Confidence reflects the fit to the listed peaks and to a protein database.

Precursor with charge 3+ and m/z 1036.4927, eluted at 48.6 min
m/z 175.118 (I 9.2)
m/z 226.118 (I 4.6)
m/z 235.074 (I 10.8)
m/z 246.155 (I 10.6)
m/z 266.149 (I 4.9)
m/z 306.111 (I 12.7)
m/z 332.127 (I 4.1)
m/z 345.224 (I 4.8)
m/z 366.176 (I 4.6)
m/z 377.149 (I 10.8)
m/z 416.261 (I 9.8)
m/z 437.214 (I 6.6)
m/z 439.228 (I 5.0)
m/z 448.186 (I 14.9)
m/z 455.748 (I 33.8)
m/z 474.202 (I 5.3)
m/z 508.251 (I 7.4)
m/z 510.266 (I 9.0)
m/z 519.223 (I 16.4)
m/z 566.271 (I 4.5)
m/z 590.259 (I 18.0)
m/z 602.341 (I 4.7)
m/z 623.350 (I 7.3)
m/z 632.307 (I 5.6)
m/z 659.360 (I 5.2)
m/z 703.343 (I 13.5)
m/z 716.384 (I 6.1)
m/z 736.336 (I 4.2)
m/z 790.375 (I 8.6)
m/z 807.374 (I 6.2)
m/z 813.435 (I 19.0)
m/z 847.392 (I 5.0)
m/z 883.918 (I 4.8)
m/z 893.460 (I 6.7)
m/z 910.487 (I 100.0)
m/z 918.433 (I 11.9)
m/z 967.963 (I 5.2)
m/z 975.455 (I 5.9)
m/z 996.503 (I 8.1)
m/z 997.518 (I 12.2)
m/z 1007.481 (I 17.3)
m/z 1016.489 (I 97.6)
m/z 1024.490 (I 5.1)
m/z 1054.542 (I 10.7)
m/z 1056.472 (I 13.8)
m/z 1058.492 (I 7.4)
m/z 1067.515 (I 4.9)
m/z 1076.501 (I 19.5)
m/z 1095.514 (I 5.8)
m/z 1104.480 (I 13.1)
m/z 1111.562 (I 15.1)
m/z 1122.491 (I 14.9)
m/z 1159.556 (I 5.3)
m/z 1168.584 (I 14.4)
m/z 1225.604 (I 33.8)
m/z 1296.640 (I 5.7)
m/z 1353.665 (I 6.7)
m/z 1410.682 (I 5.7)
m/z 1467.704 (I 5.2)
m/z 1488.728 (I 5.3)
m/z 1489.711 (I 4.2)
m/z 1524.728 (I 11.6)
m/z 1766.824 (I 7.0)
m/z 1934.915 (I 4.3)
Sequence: M(+31.99)AAAAAALSGAGTPPAGGGAGGGGAGGGGSPPGGWAVAR
Match probability: 0.85
Next best: another sequence or form (0.15)
Modifications: dioxidation on M1 | Molecular formula: C129H203N43O45S | Calculated monoisotopic mass: 3106.4639 Da | Precursor error: -2.5 ppm | Explained intensity: 84% | Cleavages seen: 33 of 38 | Residues the ladder does not order: M1-A2, P15-A16, G17-A20
What each peak is:
m/z 175.118 (I 9.2) <y1>
m/z 226.118 (I 4.6) <internal PAG>
m/z 235.074 (I 10.8) <b2>
m/z 246.155 (I 10.6) <y2>
m/z 266.149 (I 4.9) <internal PPA>
m/z 306.111 (I 12.7) <b3>
m/z 332.127 (I 4.1) <unassigned>
m/z 345.224 (I 4.8) <y3>
m/z 366.176 (I 4.6) <unassigned>
m/z 377.149 (I 10.8) <b4>
m/z 416.261 (I 9.8) <y4>
m/z 437.214 (I 6.6) <internal PPAGGG>
m/z 439.228 (I 5.0) <unassigned>
m/z 448.186 (I 14.9) <b5>
m/z 455.748 (I 33.8) <y9++>
m/z 474.202 (I 5.3) <unassigned>
m/z 508.251 (I 7.4) <unassigned>
m/z 510.266 (I 9.0) <unassigned>
m/z 519.223 (I 16.4) <b6>
m/z 566.271 (I 4.5) <internal PPGGWA>
m/z 590.259 (I 18.0) <b7>
m/z 602.341 (I 4.7) <y5>
m/z 623.350 (I 7.3) <unassigned>
m/z 632.307 (I 5.6) <unassigned>
m/z 659.360 (I 5.2) <y6>
m/z 703.343 (I 13.5) <b8>
m/z 716.384 (I 6.1) <y7>
m/z 736.336 (I 4.2) <unassigned>
m/z 790.375 (I 8.6) <b9>
m/z 807.374 (I 6.2) <unassigned>
m/z 813.435 (I 19.0) <y8>
m/z 847.392 (I 5.0) <b10>
m/z 883.918 (I 4.8) <y23++>
m/z 893.460 (I 6.7) <y9-NH3>
m/z 910.487 (I 100.0) <y9>
m/z 918.433 (I 11.9) <b11>
m/z 967.963 (I 5.2) <y25++>
m/z 975.455 (I 5.9) <b12>
m/z 996.503 (I 8.1) <unassigned>
m/z 997.518 (I 12.2) <y10>
m/z 1007.481 (I 17.3) <y26-H2O++>
m/z 1016.489 (I 97.6) <y26++>
m/z 1024.490 (I 5.1) <unassigned>
m/z 1054.542 (I 10.7) <y11>
m/z 1056.472 (I 13.8) <unassigned>
m/z 1058.492 (I 7.4) <b13-H2O>
m/z 1067.515 (I 4.9) <unassigned>
m/z 1076.501 (I 19.5) <b13>
m/z 1095.514 (I 5.8) <y28++>
m/z 1104.480 (I 13.1) <unassigned>
m/z 1111.562 (I 15.1) <y12>
m/z 1122.491 (I 14.9) <unassigned>
m/z 1159.556 (I 5.3) <y30++>
m/z 1168.584 (I 14.4) <y13>
m/z 1225.604 (I 33.8) <y14>
m/z 1296.640 (I 5.7) <y15>
m/z 1353.665 (I 6.7) <y16>
m/z 1410.682 (I 5.7) <y17>
m/z 1467.704 (I 5.2) <y18>
m/z 1488.728 (I 5.3) <unassigned>
m/z 1489.711 (I 4.2) <unassigned>
m/z 1524.728 (I 11.6) <y19>
m/z 1766.824 (I 7.0) <y23>
m/z 1934.915 (I 4.3) <y25>

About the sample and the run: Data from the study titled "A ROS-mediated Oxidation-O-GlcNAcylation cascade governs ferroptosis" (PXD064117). Species of origin: Homo sapiens. Sample details: material: immunoprecipitated FOXK2 protein; extract: FOXK2 immunoprecipitation, S-Trap digest. For digestion, trypsin was used. MS/MS on Orbitrap Fusion Lumos, fragmentation by HCD.